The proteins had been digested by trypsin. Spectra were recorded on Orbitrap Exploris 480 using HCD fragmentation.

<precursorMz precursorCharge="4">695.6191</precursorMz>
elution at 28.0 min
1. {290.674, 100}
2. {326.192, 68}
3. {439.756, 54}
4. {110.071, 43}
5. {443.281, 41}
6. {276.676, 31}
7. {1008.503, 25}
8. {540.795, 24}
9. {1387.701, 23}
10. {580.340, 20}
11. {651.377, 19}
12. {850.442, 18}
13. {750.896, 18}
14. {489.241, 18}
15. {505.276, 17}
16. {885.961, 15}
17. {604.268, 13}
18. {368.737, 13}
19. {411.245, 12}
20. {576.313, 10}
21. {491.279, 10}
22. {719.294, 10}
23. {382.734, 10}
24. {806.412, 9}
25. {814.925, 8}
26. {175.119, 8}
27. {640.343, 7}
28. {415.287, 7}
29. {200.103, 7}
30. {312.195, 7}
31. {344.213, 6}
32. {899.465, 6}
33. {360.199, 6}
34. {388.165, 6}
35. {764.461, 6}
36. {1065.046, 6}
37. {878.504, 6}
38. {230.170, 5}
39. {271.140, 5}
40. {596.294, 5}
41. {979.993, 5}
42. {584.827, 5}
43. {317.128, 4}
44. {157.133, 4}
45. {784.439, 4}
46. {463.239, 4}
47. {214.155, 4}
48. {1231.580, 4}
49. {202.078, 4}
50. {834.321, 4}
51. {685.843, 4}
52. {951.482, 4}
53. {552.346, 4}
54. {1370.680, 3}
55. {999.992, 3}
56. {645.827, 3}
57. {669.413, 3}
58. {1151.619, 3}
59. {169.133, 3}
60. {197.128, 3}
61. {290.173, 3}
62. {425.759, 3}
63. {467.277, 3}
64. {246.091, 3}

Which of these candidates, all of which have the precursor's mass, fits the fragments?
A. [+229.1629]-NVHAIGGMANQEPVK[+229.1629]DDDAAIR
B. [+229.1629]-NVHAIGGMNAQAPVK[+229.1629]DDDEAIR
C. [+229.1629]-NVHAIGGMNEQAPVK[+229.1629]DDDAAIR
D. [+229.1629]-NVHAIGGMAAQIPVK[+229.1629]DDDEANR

Answer: D
The number of matched b and y ions is 20 for A, 18 for B, 18 for C and 34 for D.

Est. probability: 0.99
Peak annotations: 175.119 -> y1 | 360.199 -> y3 | 489.241 -> y4 | 604.268 -> y5 | 719.294 -> y6 | 834.321 -> y7 | 596.294 -> y8^2 | 645.827 -> y9^2 | 1387.701 -> y10 | 463.239 -> y10^3 | 750.896 -> y11^2 | 814.925 -> y12^2 | 850.442 -> y13^2 | 885.961 -> y14^2 | 951.482 -> y15^2 | 979.993 -> y16^2 | 1008.503 -> y17^2 | 1065.046 -> y18^2 | 344.213 -> b1 | 443.281 -> b2 | 580.340 -> b3 | 290.674 -> b3^2 | 651.377 -> b4 | 326.192 -> b4^2 | 764.461 -> b5 | 382.734 -> b5^2 | 411.245 -> b6^2 | 878.504 -> b7 | 439.756 -> b7^2 | 505.276 -> b8^2 | 540.795 -> b9^2 | 1151.619 -> b10 | 576.313 -> b10^2 | 640.343 -> b11^2 | 1370.680 -> y10-NH3 | 685.843 -> y10-NH3^2 | 806.412 -> y12-NH3^2 | 999.992 -> y17-NH3^2 | 415.287 -> a2 | 552.346 -> a3 | 169.133 -> int. PV-CO | 197.128 -> int. PV | 200.103 -> int. AQ | 246.091 -> int. GGM | 271.140 -> int. AAQ | 317.128 -> int. GGMA | 669.413 -> int. PVK[+229.1629]D | 784.439 -> int. PVK[+229.1629]DD | 899.465 -> int. PVK[+229.1629]DDD | 110.071 -> H immonium | 230.170 -> cleaved tag